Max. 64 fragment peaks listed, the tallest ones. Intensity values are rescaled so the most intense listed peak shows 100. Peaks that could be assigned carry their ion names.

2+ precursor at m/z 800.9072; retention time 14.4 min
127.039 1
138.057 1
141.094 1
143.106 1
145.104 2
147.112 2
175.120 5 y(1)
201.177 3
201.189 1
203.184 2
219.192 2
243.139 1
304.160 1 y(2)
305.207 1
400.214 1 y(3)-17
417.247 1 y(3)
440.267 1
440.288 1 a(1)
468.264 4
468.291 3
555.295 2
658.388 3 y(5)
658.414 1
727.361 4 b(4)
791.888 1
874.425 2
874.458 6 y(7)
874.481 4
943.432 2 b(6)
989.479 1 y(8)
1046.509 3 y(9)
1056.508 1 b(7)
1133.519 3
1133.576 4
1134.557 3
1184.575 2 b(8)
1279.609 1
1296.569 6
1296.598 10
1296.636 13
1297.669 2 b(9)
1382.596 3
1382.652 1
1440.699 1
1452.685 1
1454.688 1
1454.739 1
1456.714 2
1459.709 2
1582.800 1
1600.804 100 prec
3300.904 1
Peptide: [+304.2054]-YSGDSELQLER
Conf.: almost certain
Calculated monoisotopic mass: 1599.8047 Da
Mass error: -3.0 ppm
Measured neutral mass: 1599.800 Da
Order not shown by the fragments: Y1-S2, S5-E6

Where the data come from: Material from Arachis hypogaea was analysed. Sample conditions: run type: fraction series; material: shell; extract: high-pH reversed-phase peptide fraction; itraq channels: mixed treatment conditions. The digest was prepared with trypsin. Instrument = TripleTOF 5600.